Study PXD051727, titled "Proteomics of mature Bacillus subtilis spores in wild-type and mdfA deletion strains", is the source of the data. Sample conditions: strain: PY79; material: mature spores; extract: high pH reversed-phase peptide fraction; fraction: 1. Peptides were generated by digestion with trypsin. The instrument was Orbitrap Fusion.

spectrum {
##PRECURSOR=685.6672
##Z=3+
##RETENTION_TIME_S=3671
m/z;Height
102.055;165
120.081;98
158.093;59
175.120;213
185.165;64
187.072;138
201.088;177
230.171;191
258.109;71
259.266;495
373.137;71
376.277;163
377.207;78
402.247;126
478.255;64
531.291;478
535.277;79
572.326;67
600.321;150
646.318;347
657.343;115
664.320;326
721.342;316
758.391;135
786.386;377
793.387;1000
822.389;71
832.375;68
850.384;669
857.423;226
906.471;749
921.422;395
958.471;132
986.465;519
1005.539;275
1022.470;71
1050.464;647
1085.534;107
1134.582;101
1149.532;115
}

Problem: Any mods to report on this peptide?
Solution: Yes. To report: a TMT 6/10/11-plex tag on the N-terminus and oxidation on M1.

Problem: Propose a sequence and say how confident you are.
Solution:
#1 [TMT6plex]-M[Oxidation]TGEGEAEVIFDEQVR - 99%

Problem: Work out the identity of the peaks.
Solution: immonium E at 102.055 | immonium F at 120.081 | y1-NH3 at 158.093 | y1 at 175.120 | int GE at 187.072 | int EA at 201.088 | whole tag at 230.171 | int EQ at 258.109 | int DEQ at 373.137 | b1 at 377.207 | y3 at 402.247 | b2 at 478.255 | y4 at 531.291 | b3 at 535.277 | b4-CH4SO at 600.321 | y5 at 646.318 | b5-CH4SO at 657.343 | b4 at 664.320 | b5 at 721.342 | b6-CH4SO at 786.386 | y6 at 793.387 | a6 at 822.389 | b6-H2O at 832.375 | b6 at 850.384 | b7-CH4SO at 857.423 | y7 at 906.471 | b7 at 921.422 | b8-CH4SO at 986.465 | y8 at 1005.539 | a8 at 1022.470 | b8 at 1050.464 | b9-CH4SO at 1085.534 | y9 at 1134.582 | b9 at 1149.532

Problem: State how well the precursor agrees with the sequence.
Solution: Since the calculated m/z is 685.6683, the error works out to -1.5 ppm.